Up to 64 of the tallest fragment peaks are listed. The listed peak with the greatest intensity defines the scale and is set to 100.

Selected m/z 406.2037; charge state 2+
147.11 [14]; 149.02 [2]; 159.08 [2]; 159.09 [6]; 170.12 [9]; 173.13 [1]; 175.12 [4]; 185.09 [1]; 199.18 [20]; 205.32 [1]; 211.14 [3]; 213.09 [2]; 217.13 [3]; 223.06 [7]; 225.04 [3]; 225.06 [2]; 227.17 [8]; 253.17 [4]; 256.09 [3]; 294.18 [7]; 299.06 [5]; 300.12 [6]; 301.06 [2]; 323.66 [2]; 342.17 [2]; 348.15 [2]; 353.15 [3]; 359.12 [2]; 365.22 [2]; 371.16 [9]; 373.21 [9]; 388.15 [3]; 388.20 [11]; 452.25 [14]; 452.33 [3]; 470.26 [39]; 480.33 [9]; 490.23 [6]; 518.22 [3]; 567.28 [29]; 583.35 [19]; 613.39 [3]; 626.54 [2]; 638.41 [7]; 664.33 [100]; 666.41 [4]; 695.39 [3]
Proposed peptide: FPDSAFK
Estimated confidence: 0.99
Next best: -
Modified residues: none
Molecular formula: C39H54N8O11
Monoisotopic mass: 810.3912 Da
Mass error: +2.0 ppm
Intensity explained: 50%
Protein: Acetyl-CoA carboxylase 1 (ACACA, Q13085)
Residues: 2019-2025
Organism: Homo sapiens
Observed mass: 810.393 Da
Order not shown by the fragments: none
Interpreted peaks:
147.11,y1
294.18,y2
365.22,y3
452.25,y4
567.28,y5
664.33,y6
518.22,b5
323.66,y6-H2O++
217.13,a2
490.23,a5
159.08,internal SA
185.09,internal PD-CO
213.09,internal PD
300.12,internal PDS
371.16,internal PDSA

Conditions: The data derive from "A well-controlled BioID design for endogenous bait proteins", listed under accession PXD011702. Sample from Homo sapiens. Conditions of this sample: strain: HCT116; material: cells; treatment: doxorubicin and biotin; dose: doxorubicin 1 µM; biotin 50 µM; time: 24 h; medium: McCoy's 5A with dialyzed FBS; extract: streptavidin enrichment of biotinylated proteins. The digest was prepared with trypsin. MS instrument: Q Exactive. These are deconvoluted peaks, so an ion of higher charge, the precursor included, can appear at its 1+ m/z.